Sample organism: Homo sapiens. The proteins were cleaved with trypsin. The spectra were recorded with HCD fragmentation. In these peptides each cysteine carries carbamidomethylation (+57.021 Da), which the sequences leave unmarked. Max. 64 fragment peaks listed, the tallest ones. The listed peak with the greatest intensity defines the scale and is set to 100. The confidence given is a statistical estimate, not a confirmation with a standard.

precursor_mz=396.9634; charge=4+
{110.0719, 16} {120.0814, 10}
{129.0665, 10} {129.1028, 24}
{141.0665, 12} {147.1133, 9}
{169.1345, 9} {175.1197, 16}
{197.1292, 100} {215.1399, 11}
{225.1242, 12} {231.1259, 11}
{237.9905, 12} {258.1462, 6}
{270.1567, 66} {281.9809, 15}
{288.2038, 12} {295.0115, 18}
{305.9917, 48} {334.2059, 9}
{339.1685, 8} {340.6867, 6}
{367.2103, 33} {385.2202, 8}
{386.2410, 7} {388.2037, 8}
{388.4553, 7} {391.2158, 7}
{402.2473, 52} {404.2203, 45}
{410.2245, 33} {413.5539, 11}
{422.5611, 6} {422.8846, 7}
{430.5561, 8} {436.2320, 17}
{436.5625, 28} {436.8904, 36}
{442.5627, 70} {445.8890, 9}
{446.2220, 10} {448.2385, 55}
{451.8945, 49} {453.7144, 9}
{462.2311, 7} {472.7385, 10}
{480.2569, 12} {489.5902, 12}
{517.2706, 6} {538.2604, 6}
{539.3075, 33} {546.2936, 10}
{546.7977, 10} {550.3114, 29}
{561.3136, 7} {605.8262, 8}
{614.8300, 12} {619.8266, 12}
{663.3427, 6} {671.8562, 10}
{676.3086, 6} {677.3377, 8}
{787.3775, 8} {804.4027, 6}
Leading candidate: ELNEFREKHNIR
Est. probability: 99%
Modifications: none | Formula: C68H109N23O21 | Monoisotopic mass: 1583.8168 Da | Share of listed intensity explained: 38% | Backbone bonds with an ion: 8 of 11 | Protein match: Prefoldin subunit 2 (PFDN2, Q9UHV9) | Neutral mass: 1583.824 Da
Peak labels: [(270.1567, "y4(2+)"), (448.2385, "y10(3+)"), (402.2473, "y3"), (410.2245, "y9(3+)"), (539.3075, "y4"), (367.2103, "y8(3+)"), (550.3114, "y8(2+)"), (110.0719, "H immonium"), (175.1197, "y1"), (225.1242, "b2-H2O"), (288.2038, "y2"), (614.8300, "y9(2+)"), (215.1399, "a2"), (671.8562, "y10(2+)"), (120.0814, "F immonium"), (334.2059, "y5(2+)"), (339.1685, "b3-H2O"), (605.8262, "y9-H2O(2+)"), (385.2202, "y3-NH3"), (561.3136, "internal FREK"), (663.3427, "y10-NH3(2+)")]